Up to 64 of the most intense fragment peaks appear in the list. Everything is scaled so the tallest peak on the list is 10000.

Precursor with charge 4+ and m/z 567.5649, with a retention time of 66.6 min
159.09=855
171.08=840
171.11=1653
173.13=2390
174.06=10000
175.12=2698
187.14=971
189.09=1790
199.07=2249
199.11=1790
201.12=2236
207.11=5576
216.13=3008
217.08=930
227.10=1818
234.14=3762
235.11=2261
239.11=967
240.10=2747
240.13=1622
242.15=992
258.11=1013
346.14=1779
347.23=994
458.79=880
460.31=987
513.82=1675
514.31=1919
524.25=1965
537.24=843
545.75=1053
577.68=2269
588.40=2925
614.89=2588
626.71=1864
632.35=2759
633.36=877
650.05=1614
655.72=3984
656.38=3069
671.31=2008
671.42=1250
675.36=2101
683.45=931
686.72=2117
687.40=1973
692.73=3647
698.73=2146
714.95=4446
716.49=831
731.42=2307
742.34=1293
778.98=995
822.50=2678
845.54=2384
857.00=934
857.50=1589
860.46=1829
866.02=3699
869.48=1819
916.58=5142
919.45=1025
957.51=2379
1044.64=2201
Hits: {"[Acetyl]-MESFSSKSLALQAEKKLLSK": 0.99}
Elemental formula: C100H171N25O32S
Calculated mass: 2266.2243 Da
Matched intensity: 61%
Backbone bonds with an ion: 17 of 19
Protein: Tumor necrosis factor alpha-induced protein 8-like protein 2 (TNFAIP8L2, Q6P589)
Protein's organism: Homo sapiens
Peaks accounted for:
173.13,SL-CO internal
174.06,b1
189.09,ES-CO internal
199.07,ES-H2O internal
201.12,SL internal
207.11,SF-CO internal
216.13,y2-H2O
217.08,ES internal
234.14,y2
235.11,SF internal
242.15,LQ internal
347.23,y3
458.79,y8++
460.31,y4
513.82,y9-H2O++
514.31,y9-NH3++
577.68,y16+++
588.40,y5
614.89,y11++
626.71,y17+++
655.72,y18+++
671.42,y12++
698.73,y19+++
714.95,y13++
716.49,y6
778.98,y14++
822.50,y15++
845.54,y7
857.00,y16-H2O++
857.50,y16-NH3++
866.02,y16++
916.58,y8
1044.64,y9

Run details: Organism: Homo sapiens. Sample conditions: clinical group: rheumatoid arthritis; material: CD14+ monocytes; method: LC-MS/MS Q Exactive. Digestion: trypsin. Dissociation method: HCD.